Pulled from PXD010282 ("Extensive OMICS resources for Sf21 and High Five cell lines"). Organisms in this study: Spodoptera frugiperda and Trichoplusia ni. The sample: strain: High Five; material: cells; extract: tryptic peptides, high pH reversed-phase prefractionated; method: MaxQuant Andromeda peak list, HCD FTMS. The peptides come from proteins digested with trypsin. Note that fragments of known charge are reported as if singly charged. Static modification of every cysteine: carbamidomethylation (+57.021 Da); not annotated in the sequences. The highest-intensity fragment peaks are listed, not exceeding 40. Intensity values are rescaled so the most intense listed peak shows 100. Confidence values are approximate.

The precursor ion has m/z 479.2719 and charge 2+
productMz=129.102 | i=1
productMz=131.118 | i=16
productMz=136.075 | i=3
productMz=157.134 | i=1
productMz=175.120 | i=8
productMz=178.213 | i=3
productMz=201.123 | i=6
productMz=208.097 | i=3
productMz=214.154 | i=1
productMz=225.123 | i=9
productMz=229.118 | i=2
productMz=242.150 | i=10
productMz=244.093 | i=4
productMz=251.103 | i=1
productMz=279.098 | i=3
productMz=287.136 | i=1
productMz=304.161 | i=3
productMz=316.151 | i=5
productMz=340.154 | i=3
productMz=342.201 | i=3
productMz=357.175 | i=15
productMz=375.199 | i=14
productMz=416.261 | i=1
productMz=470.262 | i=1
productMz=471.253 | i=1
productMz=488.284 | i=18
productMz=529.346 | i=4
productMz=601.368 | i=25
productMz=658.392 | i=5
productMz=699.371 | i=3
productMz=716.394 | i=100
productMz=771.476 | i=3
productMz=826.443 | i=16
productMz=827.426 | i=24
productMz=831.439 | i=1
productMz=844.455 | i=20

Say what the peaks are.
175.120: y1 +R
304.161: y2 +E
375.199: y3 +A
488.284: y4 +L
601.368: y5 +L
716.394: y6 +D
844.455: y7 +Q
242.150: b2 +LQ
357.175: b3 +D
470.262: b4 +L
287.136: y2-NH3
471.253: y4-NH3
699.371: y6-NH3
826.443: y7-H2O
827.426: y7-NH3
225.123: b2-NH3
340.154: b3-NH3
214.154: a2
201.123: int(DL-CO)
229.118: int(DL)
244.093: int(QD)
342.201: int(DLL)

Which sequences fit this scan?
{"LQDLLAER": 0.99}

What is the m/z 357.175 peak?
Ion b3 is the peak at m/z 357.175: the first 3 residues (LQD), charge 1+.

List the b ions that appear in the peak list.
b2, b3 and b4.